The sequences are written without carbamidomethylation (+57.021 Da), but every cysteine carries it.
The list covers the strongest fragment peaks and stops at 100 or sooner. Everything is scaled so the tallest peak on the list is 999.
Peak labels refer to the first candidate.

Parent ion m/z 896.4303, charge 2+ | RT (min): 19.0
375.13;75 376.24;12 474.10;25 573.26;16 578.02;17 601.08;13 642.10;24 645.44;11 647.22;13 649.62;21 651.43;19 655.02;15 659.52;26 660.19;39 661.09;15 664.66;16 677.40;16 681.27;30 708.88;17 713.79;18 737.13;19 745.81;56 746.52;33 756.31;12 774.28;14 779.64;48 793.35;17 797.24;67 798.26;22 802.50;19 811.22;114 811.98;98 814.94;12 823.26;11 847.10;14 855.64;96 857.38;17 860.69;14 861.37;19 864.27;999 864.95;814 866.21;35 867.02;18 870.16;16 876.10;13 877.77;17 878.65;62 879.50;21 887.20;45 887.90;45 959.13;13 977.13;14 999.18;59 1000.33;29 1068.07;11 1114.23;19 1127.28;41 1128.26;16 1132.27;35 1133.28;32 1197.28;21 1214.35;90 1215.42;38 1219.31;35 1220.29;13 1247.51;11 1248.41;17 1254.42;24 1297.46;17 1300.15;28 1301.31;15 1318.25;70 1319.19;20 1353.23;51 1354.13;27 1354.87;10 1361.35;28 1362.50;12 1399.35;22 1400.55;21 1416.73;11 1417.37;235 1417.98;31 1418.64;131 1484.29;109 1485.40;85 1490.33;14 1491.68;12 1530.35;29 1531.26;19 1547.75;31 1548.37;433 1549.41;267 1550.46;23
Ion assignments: 375.13 = y(3) +MPK | 474.10 = y(4) +V | 660.19 = y(6) +SV | 797.24 = y(7) +H | 999.18 = y(9) +TT | 1127.28 = y(10) +Q | 1214.35 = y(11) +S | 1361.35 = y(12) +M[+15.9949] | 681.27 = y(12)(2+) | 745.81 = y(13)(2+) +E | 811.22 = y(14)(2+) +M | 1132.27 = b(10) | 1219.31 = b(11) +S | 1318.25 = b(12) +V | 1417.37 = b(13) +V | 1548.37 = b(14) +M | 642.10 = y(6)-H2O | 1197.28 = y(11)-NH3 | 1399.35 = b(13)-H2O | 1530.35 = b(14)-H2O | 866.21 = a(8) | 887.20 = parent-H2O(2+) | 376.24 = y(3) isotope | 661.09 = y(6) isotope | 798.26 = y(7) isotope | 1000.33 = y(9) isotope | 1128.26 = y(10) isotope | 1215.42 = y(11) isotope | 1220.29 = b(11) isotope | 1319.19 = b(12) isotope | 1362.50 = y(12) isotope | 1400.55 = b(13)-H2O isotope | 1531.26 = b(14)-H2O isotope | 1549.41 = b(14) isotope
Possible identities:
1) AVMEM[+15.9949]SQTTHSVVMPK, 98%
Formula: C74H126N20O25S3
Monoisotopic mass: 1790.8365 Da
Error: +5.3 ppm
Share of listed intensity explained: 38%
Cleavages seen: 12 of 15
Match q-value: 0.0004

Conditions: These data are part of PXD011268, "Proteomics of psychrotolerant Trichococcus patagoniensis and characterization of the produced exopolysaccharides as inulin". The material is from Trichococcus patagoniensis. Experimental condition: strain: DSM 18806T; material: cells; treatment: growth at 0 °C; extract: French press lysate, in-gel tryptic digest; fraction: gel slice b. The protease here was trypsin. Measured on LTQ Orbitrap (CID). MS2 resolution: low (0.5 m/z tolerance).